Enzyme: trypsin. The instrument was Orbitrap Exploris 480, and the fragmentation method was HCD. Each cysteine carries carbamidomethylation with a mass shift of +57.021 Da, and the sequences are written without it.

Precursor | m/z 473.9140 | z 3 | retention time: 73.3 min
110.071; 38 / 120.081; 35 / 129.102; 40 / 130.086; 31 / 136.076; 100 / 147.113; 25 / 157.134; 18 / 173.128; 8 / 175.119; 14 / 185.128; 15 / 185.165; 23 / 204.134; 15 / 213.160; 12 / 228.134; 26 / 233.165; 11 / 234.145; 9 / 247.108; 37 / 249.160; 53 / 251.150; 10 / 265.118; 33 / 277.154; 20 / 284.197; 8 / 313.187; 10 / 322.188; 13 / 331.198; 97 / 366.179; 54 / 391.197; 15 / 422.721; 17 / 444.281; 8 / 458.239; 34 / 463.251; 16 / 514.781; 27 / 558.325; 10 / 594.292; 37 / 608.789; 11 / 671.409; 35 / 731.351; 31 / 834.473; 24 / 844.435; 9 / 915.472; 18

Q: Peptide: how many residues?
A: 13 residues long.

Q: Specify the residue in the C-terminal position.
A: Residue: lysine (K).

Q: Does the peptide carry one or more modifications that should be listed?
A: Nope.

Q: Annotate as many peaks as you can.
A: 147.11 y1 | 204.13 y2 | 463.25 y5 | 594.29 y6 | 731.35 y7 | 366.18 y7^2+ | 844.44 y8 | 422.72 y8^2+ | 915.47 y9 | 458.24 y9^2+ | 514.78 y10^2+ | 129.10 y1-18 | 130.09 y1-17 | 265.12 a2 | 157.13 internal-IA-28 | 185.13 internal-IA | 185.17 internal-VI-28 | 213.16 internal-VI | 251.15 internal-LH | 284.20 internal-VIA | 322.19 internal-ALH | 110.07 H immonium | 136.08 Y immonium

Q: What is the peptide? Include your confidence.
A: EYVIALHMTSAGK
Confidence: 0.99